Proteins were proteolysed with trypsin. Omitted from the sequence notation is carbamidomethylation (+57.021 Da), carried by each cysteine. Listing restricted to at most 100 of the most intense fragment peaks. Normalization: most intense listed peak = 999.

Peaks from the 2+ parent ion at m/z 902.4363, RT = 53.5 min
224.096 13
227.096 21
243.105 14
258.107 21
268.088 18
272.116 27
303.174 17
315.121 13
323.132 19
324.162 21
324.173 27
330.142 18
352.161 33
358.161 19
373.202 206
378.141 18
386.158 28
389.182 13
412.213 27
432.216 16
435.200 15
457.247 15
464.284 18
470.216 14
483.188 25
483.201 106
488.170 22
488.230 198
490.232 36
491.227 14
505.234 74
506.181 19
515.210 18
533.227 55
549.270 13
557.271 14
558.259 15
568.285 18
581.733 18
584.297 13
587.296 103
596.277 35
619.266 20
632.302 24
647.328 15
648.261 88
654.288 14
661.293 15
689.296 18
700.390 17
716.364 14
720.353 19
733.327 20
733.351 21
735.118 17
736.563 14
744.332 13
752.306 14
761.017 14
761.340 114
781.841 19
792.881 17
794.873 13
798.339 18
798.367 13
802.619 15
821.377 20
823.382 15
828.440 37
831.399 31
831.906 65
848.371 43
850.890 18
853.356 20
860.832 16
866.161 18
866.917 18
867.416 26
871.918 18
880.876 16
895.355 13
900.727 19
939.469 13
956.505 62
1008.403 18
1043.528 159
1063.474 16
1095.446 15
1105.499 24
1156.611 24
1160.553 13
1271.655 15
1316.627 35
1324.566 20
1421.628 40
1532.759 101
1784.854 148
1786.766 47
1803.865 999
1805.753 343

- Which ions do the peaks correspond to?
  373.202 = y3 +PEK, 488.230 = y4 +D, 587.296 = y5 +V, 700.390 = y6 +I, 828.440 = y7 +Q, 956.505 = y9 +GA, 1043.528 = y10 +S, 1156.611 = y11 +I, 1271.655 = y12 +D, 1532.759 = y15 +GGF, 831.399 = y16²⁺ +E, 866.917 = y17²⁺ +A, 386.158 = b5, 533.227 = b6 +F, 648.261 = b7 +D, 761.340 = b8 +I, 848.371 = b9 +S, 1316.627 = b14, 470.216 = y4-H2O, 939.469 = y9-NH3, 505.234 = a6, 1803.865 = parent, 258.107 = internal AEG, 867.416 = y17²⁺ M+1

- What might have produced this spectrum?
  AAEGGFDISGAQIVDPEK
Estimated confidence: 99%

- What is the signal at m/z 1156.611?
  The m/z 1156.611 peak is y11, meaning the last 11 residues (ISGAQIVDPEK), charge 1+.